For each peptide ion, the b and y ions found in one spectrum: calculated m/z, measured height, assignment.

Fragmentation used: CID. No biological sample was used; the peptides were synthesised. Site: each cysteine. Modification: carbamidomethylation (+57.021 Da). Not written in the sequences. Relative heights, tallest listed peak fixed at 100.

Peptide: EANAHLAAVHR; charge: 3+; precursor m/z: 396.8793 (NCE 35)
156.593	5	y2++
175.119	5	y1+
206.127	10	y3++
241.645	14	y4++
277.164	6	y5++
312.178	26	y2+
333.706	9	y6++
354.177	4	b7++
386.167	100	b4+
402.235	25	y7++
411.246	18	y3+
437.754	18	y8++
482.283	31	y4+
494.775	15	y9++
507.759	2	b10++
553.320	4	y5+

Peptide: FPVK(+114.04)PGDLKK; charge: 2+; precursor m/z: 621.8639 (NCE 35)
245.128	16	b2+
275.208	5	y2+
329.200	2	y6++
342.197	4	b5++
344.197	8	b3+
370.708	7	b6++
388.292	38	y3+
450.269	9	y7++
484.764	7	b8++
499.803	21	y8++
503.319	15	y4+
548.330	78	y9++
548.811	45	b9++
560.340	5	y5+
586.335	92	b4+
657.393	100	y6+
683.388	2	b5+
740.409	5	b6+
855.436	53	b7+
899.531	43	y7+
968.520	28	b8+
998.599	22	y8+
1095.652	24	y9+
1096.615	28	b9+

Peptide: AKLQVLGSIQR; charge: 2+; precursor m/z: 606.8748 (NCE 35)
175.119	1	y1+
200.139	14	b2+
270.679	4	b5++
303.178	6	y2+
313.223	13	b3+
399.248	1	b8++
416.262	8	y3+
441.282	6	b4+
503.294	20	y4+
507.309	2	y9++
540.350	22	b5+
560.315	100	y5+
571.356	10	y10++
653.434	36	b6+
673.399	87	y6+
710.456	12	b7+
772.468	62	y7+
797.488	4	b8+
900.526	60	y8+
910.572	5	b9+
1013.610	76	y9+
1038.631	7	b10+

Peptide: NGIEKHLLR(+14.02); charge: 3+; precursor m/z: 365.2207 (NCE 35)
172.072	7	b2+
189.135	2	y1+
208.155	4	y3++
276.684	15	y4++
285.156	9	b3+
302.219	12	y2+
340.732	30	y5++
396.722	14	b7++
405.253	23	y6++
414.198	5	b4+
415.303	15	y3+
453.264	2	b8++
461.795	30	y7++
490.306	100	y8++
552.362	7	y4+

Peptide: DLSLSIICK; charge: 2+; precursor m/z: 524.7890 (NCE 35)
229.118	25	b2+
307.143	12	y2+
316.150	13	b3+
410.733	23	y7++
420.228	16	y3+
429.234	9	b4+
467.276	1	y8++
516.266	100	b5+
533.312	11	y4+
620.344	47	y5+
629.350	6	b6+
733.428	22	y6+
742.435	6	b7+
820.460	89	y7+
902.465	8	b8+

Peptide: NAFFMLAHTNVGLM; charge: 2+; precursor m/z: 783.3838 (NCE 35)
263.142	2	y2+
320.164	9	y3+
333.156	3	b3+
419.232	3	y4+
480.224	2	b4+
574.271	6	b10++
611.265	2	b5+
623.805	17	b11++
634.323	7	y6+
652.316	63	b12++
690.844	5	y12++
708.858	100	b13++
724.349	5	b6+
771.382	4	y7+
795.386	2	b7+
842.419	8	y8+
932.445	3	b8+
955.503	5	y9+
1033.492	3	b9+
1086.543	5	y10+
1147.535	12	b10+
1233.612	5	y11+
1246.604	47	b11+
1303.625	18	b12+
1416.709	2	b13+

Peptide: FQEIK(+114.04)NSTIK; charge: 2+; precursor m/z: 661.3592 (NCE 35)
260.197	5	y2+
276.134	40	b2+
361.245	4	y3+
380.703	1	b5++
402.732	4	y6++
405.177	32	b3+
448.277	13	y4+
459.274	1	y7++
518.261	16	b4+
523.796	8	y8++
531.764	3	b8++
562.320	42	y5+
587.825	9	y9++
588.306	5	b9++
760.399	17	b5+
804.457	63	y6+
874.442	11	b6+
917.541	49	y7+
961.474	5	b7+
1046.584	100	y8+
1062.521	6	b8+
1174.643	3	y9+
1175.605	20	b9+

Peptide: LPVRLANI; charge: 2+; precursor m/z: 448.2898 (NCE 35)
132.102	1	y1+
211.144	5	b2+
246.145	8	y2+
310.213	1	b3+
317.182	2	y3+
325.721	5	b6++
382.742	47	b7++
391.748	100	y7++
430.266	4	y4+
466.314	3	b4+
579.398	4	b5+
586.367	7	y5+
650.435	21	b6+
685.436	19	y6+
764.478	13	b7+
782.488	14	y7+

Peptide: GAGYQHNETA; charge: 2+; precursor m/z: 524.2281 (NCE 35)
191.103	8	y2+
349.151	2	b4+
429.180	5	b8++
431.688	3	y7++
434.188	2	y4+
460.199	23	y8++
477.209	5	b5+
479.704	100	b9++
495.717	4	y9++
571.247	7	y5+
614.268	4	b6+
699.306	7	y6+
728.311	4	b7+
857.354	23	b8+
862.369	2	y7+
919.390	7	y8+
958.401	1	b9+

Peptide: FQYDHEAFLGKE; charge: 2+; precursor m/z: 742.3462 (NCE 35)
276.134	15	b2+
333.177	19	y3+
410.667	2	b6++
439.198	3	b3+
446.261	13	y4+
465.738	3	y8++
519.719	3	b8++
523.251	3	y9++
554.225	10	b4+
576.261	3	b9++
593.329	14	y5+
604.772	20	b10++
664.366	11	y6+
668.812	100	y11++
691.283	11	b5+
793.409	9	y7+
820.326	10	b6+
891.363	14	b7+
930.468	21	y8+
1038.432	26	b8+
1045.495	14	y9+
1151.516	65	b9+
1208.537	66	b10+
1336.617	2	y11+

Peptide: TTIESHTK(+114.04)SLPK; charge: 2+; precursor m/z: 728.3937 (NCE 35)
244.166	46	y2+
316.187	2	b3+
357.250	11	y3+
385.688	4	b7++
394.237	1	y6++
444.282	21	y4+
445.229	11	b4+
462.767	4	y7++
506.757	21	b8++
532.261	5	b5+
550.273	4	b9++
570.804	26	y9++
606.815	16	b10++
627.346	100	y10++
655.341	39	b11++
669.320	24	b6+
677.870	20	y11++
686.420	41	y5+
770.368	17	b7+
787.467	56	y6+
924.526	48	y7+
1011.558	77	y8+
1012.506	51	b8+
1099.538	18	b9+
1140.601	36	y9+
1212.622	80	b10+
1253.685	10	y10+
1309.675	4	b11+